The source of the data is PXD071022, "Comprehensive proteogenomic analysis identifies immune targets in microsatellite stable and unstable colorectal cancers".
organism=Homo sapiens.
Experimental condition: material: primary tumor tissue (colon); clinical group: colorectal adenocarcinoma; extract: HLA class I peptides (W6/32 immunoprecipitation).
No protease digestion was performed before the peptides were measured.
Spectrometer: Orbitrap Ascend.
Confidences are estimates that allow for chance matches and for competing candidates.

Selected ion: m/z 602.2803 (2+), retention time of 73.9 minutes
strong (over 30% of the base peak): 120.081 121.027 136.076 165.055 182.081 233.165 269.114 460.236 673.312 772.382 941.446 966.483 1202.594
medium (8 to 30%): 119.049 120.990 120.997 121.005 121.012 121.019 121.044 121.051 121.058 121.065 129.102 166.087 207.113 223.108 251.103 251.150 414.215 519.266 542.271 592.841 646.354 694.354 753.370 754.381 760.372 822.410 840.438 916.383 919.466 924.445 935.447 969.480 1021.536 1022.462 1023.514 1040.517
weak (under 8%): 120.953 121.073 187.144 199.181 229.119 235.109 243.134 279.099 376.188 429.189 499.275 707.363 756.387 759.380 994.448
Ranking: {"IHYQMVYSY": "99%"}
PTMs: none; Elemental formula: C57H78N12O15S; Backbone bonds with an ion: 7 of 8; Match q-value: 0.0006; Protein: ER membrane protein complex subunit 1 (EMC1, Q8N766); Position in protein: 173-181; Organism: Homo sapiens; Observed mass: 1202.546 Da; Stretches of unproven order: I1-H2
Assigned peaks: 182.081: y1, 269.114: y2, 251.150: b2, 414.215: b3, 542.271: b4, 673.312: b5, 772.382: b6, 935.447: b7, 251.103: y2-H2O, 429.189: HYQ internal, 136.076: immonium Y